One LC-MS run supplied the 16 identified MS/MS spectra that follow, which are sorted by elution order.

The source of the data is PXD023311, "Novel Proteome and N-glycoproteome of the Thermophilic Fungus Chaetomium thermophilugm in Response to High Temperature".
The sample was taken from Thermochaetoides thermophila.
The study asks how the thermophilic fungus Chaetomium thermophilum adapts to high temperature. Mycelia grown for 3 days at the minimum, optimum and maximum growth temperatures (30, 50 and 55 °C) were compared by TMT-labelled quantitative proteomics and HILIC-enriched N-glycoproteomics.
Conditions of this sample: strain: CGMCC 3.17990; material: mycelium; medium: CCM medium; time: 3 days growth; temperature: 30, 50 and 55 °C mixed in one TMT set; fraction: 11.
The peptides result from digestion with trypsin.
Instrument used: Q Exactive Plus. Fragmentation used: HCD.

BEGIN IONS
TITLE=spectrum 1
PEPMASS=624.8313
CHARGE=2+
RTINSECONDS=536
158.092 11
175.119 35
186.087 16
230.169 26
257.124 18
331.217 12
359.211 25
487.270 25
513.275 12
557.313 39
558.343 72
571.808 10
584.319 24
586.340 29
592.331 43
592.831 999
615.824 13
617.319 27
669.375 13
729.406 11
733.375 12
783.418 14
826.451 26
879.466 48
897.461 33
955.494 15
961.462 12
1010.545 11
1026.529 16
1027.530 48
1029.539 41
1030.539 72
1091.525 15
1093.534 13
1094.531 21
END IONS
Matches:
1. [+229.1629]-EQVM[+15.9949]NNIR 0.90
Assigned peaks:
175.119: y1+ +R
359.211: b1+ +[+229.1629]-E
487.270: b2+ +Q
586.340: b3+ +V
733.375: b4+ +M[+15.9949]
961.462: b6+ +NN
158.092: y1-NH3+
826.451: y7-CH4SO+
669.375: b4-CH4SO+
783.418: b5-CH4SO+
897.461: b6-CH4SO+
1010.545: b7-CH4SO+
331.217: a1+
558.343: a3+
592.831: precursor-CH4SO++
615.824: precursor-H2O++
230.169: intact tag

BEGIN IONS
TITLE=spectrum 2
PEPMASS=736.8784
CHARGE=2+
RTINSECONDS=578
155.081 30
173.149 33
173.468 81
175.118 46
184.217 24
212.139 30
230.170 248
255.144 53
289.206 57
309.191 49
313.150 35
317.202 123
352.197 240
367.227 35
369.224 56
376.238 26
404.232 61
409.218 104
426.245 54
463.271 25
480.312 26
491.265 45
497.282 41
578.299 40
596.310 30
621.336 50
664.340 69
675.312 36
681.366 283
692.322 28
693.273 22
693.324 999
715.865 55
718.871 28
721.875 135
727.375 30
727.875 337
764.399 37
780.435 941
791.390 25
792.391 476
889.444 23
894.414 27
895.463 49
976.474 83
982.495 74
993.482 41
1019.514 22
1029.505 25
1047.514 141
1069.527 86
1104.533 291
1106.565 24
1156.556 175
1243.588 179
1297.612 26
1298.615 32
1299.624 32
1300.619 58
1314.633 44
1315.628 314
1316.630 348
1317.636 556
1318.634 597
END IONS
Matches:
1. [+229.1629]-SSSSDVPSAGPPR 0.99
Assigned peaks:
175.118: y1+ +R
369.224: y3+ +PP
426.245: y4+ +G
497.282: y5+ +A
681.366: y7+ +PS
780.435: y8+ +V
895.463: y9+ +D
982.495: y10+ +S
1069.527: y11+ +S
1156.556: y12+ +S
317.202: b1+ +[+229.1629]-S
404.232: b2+ +S
491.265: b3+ +S
578.299: b4+ +S
693.324: b5+ +D
792.391: b6+ +V
889.444: b7+ +P
976.474: b8+ +S
1047.514: b9+ +A
1104.533: b10+ +G
255.144: y2-NH3+
352.197: y3-NH3+
409.218: y4-NH3+
664.340: y7-NH3+
675.312: b5-H2O+
1029.505: b9-H2O+
289.206: a1+
376.238: a2+
463.271: a3+
764.399: a6+
1019.514: a9+
727.875: precursor-H2O++
155.081: int. GP
313.150: int. PSAG
230.170: intact tag

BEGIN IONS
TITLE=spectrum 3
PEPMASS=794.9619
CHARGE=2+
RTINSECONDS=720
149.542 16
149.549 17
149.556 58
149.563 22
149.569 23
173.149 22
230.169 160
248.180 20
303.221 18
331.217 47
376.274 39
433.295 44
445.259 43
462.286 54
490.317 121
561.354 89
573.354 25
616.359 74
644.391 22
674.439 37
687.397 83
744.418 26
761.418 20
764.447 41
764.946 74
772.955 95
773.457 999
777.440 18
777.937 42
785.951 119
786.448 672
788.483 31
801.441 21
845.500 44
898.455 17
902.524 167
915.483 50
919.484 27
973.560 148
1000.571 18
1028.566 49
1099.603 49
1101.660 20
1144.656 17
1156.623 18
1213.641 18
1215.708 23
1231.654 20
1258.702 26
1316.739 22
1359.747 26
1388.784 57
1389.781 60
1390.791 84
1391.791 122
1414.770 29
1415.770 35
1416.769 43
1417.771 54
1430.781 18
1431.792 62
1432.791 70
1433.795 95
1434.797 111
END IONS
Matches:
1. [+229.1629]-VMPGDSVIAGGK[+229.1629] 0.90
Assigned peaks:
376.274: y1+ +K[+229.1629]
433.295: y2+ +G
490.317: y3+ +G
561.354: y4+ +A
674.439: y5+ +I
915.483: b7+
1028.566: b8+ +I
1099.603: b9+ +A
1156.623: b10+ +G
1213.641: b11+ +G
1000.571: a8+
785.951: precursor-H2O++
786.448: precursor-NH3++
230.169: intact tag

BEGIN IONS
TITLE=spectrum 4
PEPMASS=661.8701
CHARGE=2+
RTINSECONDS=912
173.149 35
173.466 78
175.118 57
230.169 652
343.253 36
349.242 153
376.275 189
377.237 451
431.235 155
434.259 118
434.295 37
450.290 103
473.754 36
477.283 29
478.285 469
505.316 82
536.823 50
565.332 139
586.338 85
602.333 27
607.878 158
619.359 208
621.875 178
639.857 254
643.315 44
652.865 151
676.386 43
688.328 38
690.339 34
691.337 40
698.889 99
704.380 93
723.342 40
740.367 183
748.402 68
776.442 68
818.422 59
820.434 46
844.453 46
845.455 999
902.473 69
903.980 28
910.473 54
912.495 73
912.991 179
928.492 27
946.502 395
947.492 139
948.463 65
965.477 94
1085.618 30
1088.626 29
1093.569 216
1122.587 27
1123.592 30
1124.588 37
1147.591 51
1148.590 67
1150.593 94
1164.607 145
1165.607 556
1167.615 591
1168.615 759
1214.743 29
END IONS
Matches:
1. [+229.1629]-FTPENEK[+229.1629] 0.99
Assigned peaks:
376.275: y1+ +K[+229.1629]
505.316: y2+ +E
619.359: y3+ +N
748.402: y4+ +E
845.455: y5+ +P
946.502: y6+ +T
473.754: y6++
377.237: b1+ +[+229.1629]-F
478.285: b2+ +T
704.380: b4+ +PE
818.422: b5+ +N
602.333: y3-NH3+
928.492: y6-H2O+
349.242: a1+
450.290: a2+
676.386: a4+
652.865: precursor-H2O++
230.169: intact tag

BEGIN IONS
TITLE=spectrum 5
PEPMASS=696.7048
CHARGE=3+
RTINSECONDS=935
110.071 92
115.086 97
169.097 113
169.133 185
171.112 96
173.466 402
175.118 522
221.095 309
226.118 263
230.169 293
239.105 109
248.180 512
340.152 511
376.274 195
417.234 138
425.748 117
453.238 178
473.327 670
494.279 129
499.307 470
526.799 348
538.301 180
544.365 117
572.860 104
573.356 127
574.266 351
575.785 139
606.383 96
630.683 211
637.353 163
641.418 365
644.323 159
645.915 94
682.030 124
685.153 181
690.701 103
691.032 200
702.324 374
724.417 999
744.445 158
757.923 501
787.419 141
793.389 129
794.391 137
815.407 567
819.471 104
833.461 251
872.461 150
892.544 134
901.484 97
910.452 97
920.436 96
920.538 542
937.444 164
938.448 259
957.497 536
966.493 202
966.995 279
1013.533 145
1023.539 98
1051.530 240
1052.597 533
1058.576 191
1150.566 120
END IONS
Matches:
1. [+229.1629]-DNDAGLPTPQPPRPIDR 0.90
Assigned peaks:
175.118: y1+ +R
425.748: y7++
538.301: y9++ +PQ
637.353: y11++ +PT
757.923: y14++ +AGL
872.461: y16++ +ND
574.266: b3+ +[+229.1629]-DND
702.324: b5+ +AG
815.407: b6+ +L
957.497: b16++
833.461: y7-NH3+
417.234: y7-NH3++
1058.576: y9-NH3+
690.701: precursor-H2O+++
691.032: precursor-NH3+++
230.169: intact tag

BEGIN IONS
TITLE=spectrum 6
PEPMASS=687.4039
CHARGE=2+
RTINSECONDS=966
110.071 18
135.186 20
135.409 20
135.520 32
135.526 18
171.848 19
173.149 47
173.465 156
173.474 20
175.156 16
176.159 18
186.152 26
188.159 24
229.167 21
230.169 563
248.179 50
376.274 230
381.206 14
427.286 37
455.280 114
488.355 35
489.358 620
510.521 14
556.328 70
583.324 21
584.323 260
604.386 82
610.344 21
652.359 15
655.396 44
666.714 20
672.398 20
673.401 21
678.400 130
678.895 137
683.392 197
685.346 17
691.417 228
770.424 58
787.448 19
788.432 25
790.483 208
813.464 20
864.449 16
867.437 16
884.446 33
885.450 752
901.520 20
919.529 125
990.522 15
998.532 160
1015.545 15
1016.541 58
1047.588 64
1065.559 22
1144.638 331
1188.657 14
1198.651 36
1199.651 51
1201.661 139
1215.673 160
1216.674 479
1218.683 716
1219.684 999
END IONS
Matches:
1. [+229.1629]-PQEVSDIK[+229.1629] 0.99
Assigned peaks:
376.274: y1+ +K[+229.1629]
489.358: y2+ +I
604.386: y3+ +D
691.417: y4+ +S
790.483: y5+ +V
919.529: y6+ +E
1047.588: y7+ +Q
455.280: b2+ +[+229.1629]-PQ
584.323: b3+ +E
683.392: b4+ +V
770.424: b5+ +S
885.450: b6+ +D
998.532: b7+ +I
673.401: y4-H2O+
901.520: y6-H2O+
867.437: b6-H2O+
427.286: a2+
556.328: a3+
655.396: a4+
678.400: precursor-H2O++
678.895: precursor-NH3++
230.169: intact tag

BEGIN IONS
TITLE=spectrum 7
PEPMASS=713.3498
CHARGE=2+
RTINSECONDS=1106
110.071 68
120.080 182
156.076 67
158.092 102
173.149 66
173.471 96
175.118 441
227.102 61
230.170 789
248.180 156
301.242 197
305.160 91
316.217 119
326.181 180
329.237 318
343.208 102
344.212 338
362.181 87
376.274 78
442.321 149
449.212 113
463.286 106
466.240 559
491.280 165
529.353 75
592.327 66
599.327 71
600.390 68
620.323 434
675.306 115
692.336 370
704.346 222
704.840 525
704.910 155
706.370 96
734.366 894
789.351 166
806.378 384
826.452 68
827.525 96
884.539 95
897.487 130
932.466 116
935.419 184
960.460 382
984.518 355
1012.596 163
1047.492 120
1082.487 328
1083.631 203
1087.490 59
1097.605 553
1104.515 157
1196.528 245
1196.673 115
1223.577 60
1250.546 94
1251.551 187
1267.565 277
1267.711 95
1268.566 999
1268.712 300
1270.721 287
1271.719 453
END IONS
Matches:
1. [+229.1629]-NFENPESGFR 0.99
Assigned peaks:
175.118: y1+ +R
466.240: y4+ +SGF
692.336: y6+ +PE
806.378: y7+ +N
935.419: y8+ +E
1082.487: y9+ +F
344.212: b1+ +[+229.1629]-N
491.280: b2+ +F
620.323: b3+ +E
734.366: b4+ +N
960.460: b6+ +PE
1047.492: b7+ +S
1104.515: b8+ +G
158.092: y1-NH3+
305.160: y2-NH3+
362.181: y3-NH3+
449.212: y4-NH3+
675.306: y6-NH3+
789.351: y7-NH3+
1087.490: b8-NH3+
316.217: a1+
463.286: a2+
592.327: a3+
706.370: a4+
932.466: a6+
704.346: precursor-H2O++
704.840: precursor-NH3++
227.102: int. PE
120.080: imm. F
230.170: intact tag

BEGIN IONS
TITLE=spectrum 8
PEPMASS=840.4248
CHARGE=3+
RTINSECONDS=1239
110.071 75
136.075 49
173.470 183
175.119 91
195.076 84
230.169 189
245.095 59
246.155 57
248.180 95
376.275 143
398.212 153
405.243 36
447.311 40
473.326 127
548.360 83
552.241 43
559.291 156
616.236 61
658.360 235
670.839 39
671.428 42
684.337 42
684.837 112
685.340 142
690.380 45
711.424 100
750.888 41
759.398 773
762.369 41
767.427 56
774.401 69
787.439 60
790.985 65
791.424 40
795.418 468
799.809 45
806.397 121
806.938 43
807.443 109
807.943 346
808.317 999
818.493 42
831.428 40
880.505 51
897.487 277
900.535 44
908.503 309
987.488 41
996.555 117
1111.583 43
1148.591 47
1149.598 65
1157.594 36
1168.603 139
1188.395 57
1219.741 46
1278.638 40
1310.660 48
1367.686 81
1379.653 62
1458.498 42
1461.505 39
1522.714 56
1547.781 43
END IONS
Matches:
1. [+229.1629]-DVDVHIPM[+15.9949]AQGDVGEYTAK[+229.1629] 0.90
Assigned peaks:
376.275: y1+ +K[+229.1629]
447.311: y2+ +A
548.360: y3+ +T
711.424: y4+ +Y
897.487: y6+ +GE
996.555: y7+ +V
1111.583: y8+ +D
1168.603: y9+ +G
806.397: y13++
559.291: b3+ +[+229.1629]-DVD
658.360: b4+ +V
795.418: b5+ +H
398.212: b5++
908.503: b6+ +I
762.369: b12++
1547.781: y13-CH4SO+
774.401: y13-CH4SO++
767.427: a5+
880.505: a6+
616.236: int. PM[+15.9949]AQGD
110.071: imm. H
136.075: imm. Y
230.169: intact tag

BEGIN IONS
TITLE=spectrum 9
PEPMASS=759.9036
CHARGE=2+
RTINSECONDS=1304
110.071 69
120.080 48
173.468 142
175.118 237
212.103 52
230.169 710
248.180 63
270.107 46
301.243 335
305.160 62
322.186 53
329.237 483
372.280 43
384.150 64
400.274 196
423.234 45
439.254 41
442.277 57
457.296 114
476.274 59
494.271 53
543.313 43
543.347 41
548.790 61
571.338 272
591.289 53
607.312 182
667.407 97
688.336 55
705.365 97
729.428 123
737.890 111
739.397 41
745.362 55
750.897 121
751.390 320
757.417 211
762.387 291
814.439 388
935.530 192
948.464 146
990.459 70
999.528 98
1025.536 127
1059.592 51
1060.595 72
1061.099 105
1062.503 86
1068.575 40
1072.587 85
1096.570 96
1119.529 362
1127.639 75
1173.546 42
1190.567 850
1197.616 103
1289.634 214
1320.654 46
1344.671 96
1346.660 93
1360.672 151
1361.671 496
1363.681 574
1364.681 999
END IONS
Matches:
1. [+229.1629]-VAGNWGPNATFR 0.99
Assigned peaks:
175.118: y1+ +R
322.186: y2+ +F
423.234: y3+ +T
494.271: y4+ +A
705.365: y6+ +PN
762.387: y7+ +G
948.464: y8+ +W
1062.503: y9+ +N
1119.529: y10+ +G
1190.567: y11+ +A
329.237: b1+ +[+229.1629]-V
400.274: b2+ +A
457.296: b3+ +G
571.338: b4+ +N
757.417: b5+ +W
814.439: b6+ +G
1025.536: b8+ +PN
1096.570: b9+ +A
1197.616: b10+ +T
305.160: y2-NH3+
591.289: y5-NH3+
688.336: y6-NH3+
745.362: y7-NH3+
1173.546: y11-NH3+
301.243: a1+
372.280: a2+
543.347: a4+
1068.575: a9+
750.897: precursor-H2O++
751.390: precursor-NH3++
212.103: int. PN
120.080: imm. F
230.169: intact tag

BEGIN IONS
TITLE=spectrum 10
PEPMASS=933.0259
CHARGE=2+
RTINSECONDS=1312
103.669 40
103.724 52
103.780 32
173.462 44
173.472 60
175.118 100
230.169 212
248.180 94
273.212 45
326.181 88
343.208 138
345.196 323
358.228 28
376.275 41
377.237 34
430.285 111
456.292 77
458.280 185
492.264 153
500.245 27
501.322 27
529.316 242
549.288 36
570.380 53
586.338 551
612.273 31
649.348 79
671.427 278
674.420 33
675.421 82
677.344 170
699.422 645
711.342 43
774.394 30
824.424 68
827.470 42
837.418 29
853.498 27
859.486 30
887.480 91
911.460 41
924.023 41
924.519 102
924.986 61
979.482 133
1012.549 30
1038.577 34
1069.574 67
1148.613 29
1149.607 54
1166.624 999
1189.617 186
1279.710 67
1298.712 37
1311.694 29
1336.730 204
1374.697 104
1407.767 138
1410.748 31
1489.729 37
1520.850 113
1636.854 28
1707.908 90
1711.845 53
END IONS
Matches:
1. [+229.1629]-DLAGLPGGQGSQVLPAR 0.99
Assigned peaks:
175.118: y1+ +R
343.208: y3+ +PA
456.292: y4+ +L
827.470: y8+
1012.549: y10+ +GQ
1069.574: y11+ +G
1166.624: y12+ +P
1279.710: y13+ +L
1336.730: y14+ +G
1407.767: y15+ +A
1520.850: y16+ +L
345.196: b1+ +[+229.1629]-D
458.280: b2+ +L
529.316: b3+ +A
586.338: b4+ +G
699.422: b5+ +L
853.498: b7+ +PG
1038.577: b9+ +GQ
326.181: y3-NH3+
1148.613: y12-H2O+
1149.607: y12-NH3+
430.285: a2+
501.322: a3+
671.427: a5+
924.023: precursor-H2O++
230.169: intact tag
Likely also present: [+229.1629]-FDGQPLPTYTGPTSR, 2+, precursor 933.48. Ions: b2+ 492.264, b3+ 549.288, b4+ 677.344, b5+ 774.394, b6+ 887.480, y9+ 979.482, y11+ 1189.617, y13+ 1374.697, y14+ 1489.729

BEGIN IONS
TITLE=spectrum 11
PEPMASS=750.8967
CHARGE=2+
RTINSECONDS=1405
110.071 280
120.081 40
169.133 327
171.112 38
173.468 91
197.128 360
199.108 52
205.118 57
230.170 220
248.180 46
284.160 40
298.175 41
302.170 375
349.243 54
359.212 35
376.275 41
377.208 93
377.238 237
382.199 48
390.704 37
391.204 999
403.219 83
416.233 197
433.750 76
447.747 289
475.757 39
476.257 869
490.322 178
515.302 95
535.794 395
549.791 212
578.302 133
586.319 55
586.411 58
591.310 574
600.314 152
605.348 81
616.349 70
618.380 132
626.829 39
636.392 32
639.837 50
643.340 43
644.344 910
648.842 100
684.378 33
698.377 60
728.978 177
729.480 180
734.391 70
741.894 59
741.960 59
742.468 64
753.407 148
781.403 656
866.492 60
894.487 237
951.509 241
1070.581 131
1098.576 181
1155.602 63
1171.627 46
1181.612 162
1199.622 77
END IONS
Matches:
1. [+229.1629]-ADVEHLGFTPVS 0.99
Assigned peaks:
205.118: y2+ +VS
302.170: y3+ +P
403.219: y4+ +T
416.233: b2+ +[+229.1629]-AD
515.302: b3+ +V
644.344: b4+ +E
781.403: b5+ +H
894.487: b6+ +L
447.747: b6++
951.509: b7+ +G
476.257: b7++
1098.576: b8+ +F
549.791: b8++
1199.622: b9+ +T
600.314: b9++
648.842: b10++ +P
698.377: b11++ +V
284.160: y3-H2O+
1181.612: b9-H2O+
591.310: b9-H2O++
639.837: b10-H2O++
616.349: a4+
753.407: a5+
866.492: a6+
1070.581: a8+
1171.627: a9+
741.894: precursor-H2O++
169.133: int. PV-CO
171.112: int. LG
197.128: int. PV
199.108: int. TP
298.175: int. TPV
110.071: imm. H
120.081: imm. F
230.170: intact tag

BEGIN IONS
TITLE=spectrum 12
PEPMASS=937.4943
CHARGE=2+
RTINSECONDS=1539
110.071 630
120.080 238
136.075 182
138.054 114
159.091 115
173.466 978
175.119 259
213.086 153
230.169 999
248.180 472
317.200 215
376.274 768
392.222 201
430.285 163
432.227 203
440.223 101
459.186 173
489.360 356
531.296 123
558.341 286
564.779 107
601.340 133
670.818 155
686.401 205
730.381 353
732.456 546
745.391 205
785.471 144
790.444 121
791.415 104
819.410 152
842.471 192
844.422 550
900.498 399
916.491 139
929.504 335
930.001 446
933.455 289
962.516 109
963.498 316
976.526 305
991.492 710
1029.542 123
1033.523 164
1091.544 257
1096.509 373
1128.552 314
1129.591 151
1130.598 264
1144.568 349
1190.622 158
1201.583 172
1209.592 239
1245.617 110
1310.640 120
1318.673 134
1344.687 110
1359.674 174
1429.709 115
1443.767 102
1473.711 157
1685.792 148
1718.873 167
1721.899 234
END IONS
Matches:
1. [+229.1629]-SDVVDGMVPVAEVATR 0.90
Assigned peaks:
175.119: y1+ +R
842.471: y8+
317.200: b1+ +[+229.1629]-S
432.227: b2+ +D
531.296: b3+ +V
745.391: b5+ +VD
933.455: b7+ +GM
230.169: intact tag

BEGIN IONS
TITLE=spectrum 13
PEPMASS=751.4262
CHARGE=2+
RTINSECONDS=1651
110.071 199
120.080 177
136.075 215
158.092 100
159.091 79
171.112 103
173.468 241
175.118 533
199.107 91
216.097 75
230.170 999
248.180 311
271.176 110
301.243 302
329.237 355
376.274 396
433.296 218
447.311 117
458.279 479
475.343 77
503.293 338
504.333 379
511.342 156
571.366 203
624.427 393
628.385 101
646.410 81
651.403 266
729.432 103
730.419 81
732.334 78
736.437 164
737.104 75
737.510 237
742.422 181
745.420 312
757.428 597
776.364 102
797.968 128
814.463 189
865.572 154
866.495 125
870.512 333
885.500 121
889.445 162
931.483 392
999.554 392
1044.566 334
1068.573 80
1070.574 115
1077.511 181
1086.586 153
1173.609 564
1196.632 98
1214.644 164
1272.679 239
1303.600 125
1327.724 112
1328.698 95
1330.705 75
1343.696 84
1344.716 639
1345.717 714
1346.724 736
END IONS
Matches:
1. [+229.1629]-VELGEIESQLR 0.99
Assigned peaks:
175.118: y1+ +R
503.293: y4+ +SQL
745.420: y6+ +IE
931.483: y8+ +GE
1044.566: y9+ +L
1173.609: y10+ +E
329.237: b1+ +[+229.1629]-V
458.279: b2+ +E
571.366: b3+ +L
628.385: b4+ +G
757.428: b5+ +E
870.512: b6+ +I
999.554: b7+ +E
1086.586: b8+ +S
1214.644: b9+ +Q
1327.724: b10+ +L
158.092: y1-NH3+
271.176: y2-NH3+
1068.573: b8-H2O+
1196.632: b9-H2O+
301.243: a1+
729.432: a5+
742.422: precursor-H2O++
171.112: int. LG
216.097: int. SQ
230.170: intact tag

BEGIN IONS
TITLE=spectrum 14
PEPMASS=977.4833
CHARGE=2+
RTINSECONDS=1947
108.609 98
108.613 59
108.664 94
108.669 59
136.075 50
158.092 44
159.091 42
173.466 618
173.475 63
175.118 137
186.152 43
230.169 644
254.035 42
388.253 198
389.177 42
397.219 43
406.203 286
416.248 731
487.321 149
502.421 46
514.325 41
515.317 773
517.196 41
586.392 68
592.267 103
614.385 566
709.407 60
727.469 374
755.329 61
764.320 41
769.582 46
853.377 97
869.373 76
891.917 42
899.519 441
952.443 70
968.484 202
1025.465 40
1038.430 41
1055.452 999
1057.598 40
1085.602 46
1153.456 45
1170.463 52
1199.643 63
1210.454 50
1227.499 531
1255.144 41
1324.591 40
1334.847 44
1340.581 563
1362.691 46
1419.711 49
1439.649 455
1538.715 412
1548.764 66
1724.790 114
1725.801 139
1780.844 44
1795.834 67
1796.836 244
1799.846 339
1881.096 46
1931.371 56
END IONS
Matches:
1. [+229.1629]-WVVIGDWNYGEGSSR 0.99
Assigned peaks:
175.118: y1+ +R
406.203: y4+ +GSS
592.267: y6+ +GE
755.329: y7+ +Y
869.373: y8+ +N
1055.452: y9+ +W
1227.499: y11+ +GD
1340.581: y12+ +I
1439.649: y13+ +V
1538.715: y14+ +V
416.248: b1+ +[+229.1629]-W
515.317: b2+ +V
614.385: b3+ +V
727.469: b4+ +I
899.519: b6+ +GD
1085.602: b7+ +W
1199.643: b8+ +N
1362.691: b9+ +Y
1419.711: b10+ +G
1548.764: b11+ +E
158.092: y1-NH3+
389.177: y4-NH3+
1038.430: y9-NH3+
1153.456: y10-NH3+
388.253: a1+
487.321: a2+
586.392: a3+
1057.598: a7+
968.484: precursor-H2O++
136.075: imm. Y
159.091: imm. W
230.169: intact tag

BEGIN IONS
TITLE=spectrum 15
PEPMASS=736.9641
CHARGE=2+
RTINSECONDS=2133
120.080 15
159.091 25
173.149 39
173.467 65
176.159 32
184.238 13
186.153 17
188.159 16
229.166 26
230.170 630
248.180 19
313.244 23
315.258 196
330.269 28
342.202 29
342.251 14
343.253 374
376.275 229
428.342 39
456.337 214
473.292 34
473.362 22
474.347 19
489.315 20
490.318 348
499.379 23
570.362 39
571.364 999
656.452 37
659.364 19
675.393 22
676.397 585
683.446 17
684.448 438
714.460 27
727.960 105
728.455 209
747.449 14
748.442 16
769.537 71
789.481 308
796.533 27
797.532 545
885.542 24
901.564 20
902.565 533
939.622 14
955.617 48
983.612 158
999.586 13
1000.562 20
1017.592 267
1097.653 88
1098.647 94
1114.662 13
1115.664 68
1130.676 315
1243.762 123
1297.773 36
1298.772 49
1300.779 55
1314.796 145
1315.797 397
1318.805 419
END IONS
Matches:
1. [+229.1629]-LLDLLWNK[+229.1629] 0.99
Assigned peaks:
376.275: y1+ +K[+229.1629]
490.318: y2+ +N
676.397: y3+ +W
789.481: y4+ +L
902.565: y5+ +L
1017.592: y6+ +D
1130.676: y7+ +L
343.253: b1+ +[+229.1629]-L
456.337: b2+ +L
571.364: b3+ +D
684.448: b4+ +L
797.532: b5+ +L
983.612: b6+ +W
1097.653: b7+ +N
473.292: y2-NH3+
659.364: y3-NH3+
885.542: y5-NH3+
999.586: y6-H2O+
1000.562: y6-NH3+
315.258: a1+
428.342: a2+
656.452: a4+
769.537: a5+
955.617: a6+
727.960: precursor-H2O++
728.455: precursor-NH3++
342.202: int. LDL
159.091: imm. W
230.170: intact tag
1098.647: b7+ M+1

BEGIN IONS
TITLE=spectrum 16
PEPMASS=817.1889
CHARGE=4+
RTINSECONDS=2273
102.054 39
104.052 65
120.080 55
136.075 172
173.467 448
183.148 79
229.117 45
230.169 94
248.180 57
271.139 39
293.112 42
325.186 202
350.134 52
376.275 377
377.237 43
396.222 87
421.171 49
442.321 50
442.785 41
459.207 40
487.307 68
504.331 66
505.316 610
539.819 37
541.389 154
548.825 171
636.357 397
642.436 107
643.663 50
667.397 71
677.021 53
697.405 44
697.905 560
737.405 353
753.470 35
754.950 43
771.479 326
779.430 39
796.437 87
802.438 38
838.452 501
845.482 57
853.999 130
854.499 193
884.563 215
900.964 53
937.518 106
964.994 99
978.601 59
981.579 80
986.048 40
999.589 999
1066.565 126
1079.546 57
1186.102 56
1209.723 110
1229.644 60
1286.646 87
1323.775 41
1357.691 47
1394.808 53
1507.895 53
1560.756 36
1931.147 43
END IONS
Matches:
1. [+229.1629]-VLVTEIDPINALQAAMAGYEVTTMEK[+229.1629] 0.99
Assigned peaks:
376.275: y1+ +K[+229.1629]
505.316: y2+ +E
636.357: y3+ +M
737.405: y4+ +T
838.452: y5+ +T
937.518: y6+ +V
1066.565: y7+ +E
1286.646: y9+ +GY
1357.691: y10+ +A
442.321: b2+ +[+229.1629]-VL
541.389: b3+ +V
642.436: b4+ +T
771.479: b5+ +E
884.563: b6+ +I
999.589: b7+ +D
1209.723: b9+ +PI
1323.775: b10+ +N
1394.808: b11+ +A
1507.895: b12+ +L
487.307: y2-H2O+
753.470: b5-H2O+
981.579: b7-H2O+
229.117: int. ID
271.139: int. QAA
293.112: int. YE
325.186: int. PIN
350.134: int. GYE
396.222: int. PINA
421.171: int. AGYE
459.207: int. TEID
102.054: imm. E
104.052: imm. M
136.075: imm. Y
230.169: intact tag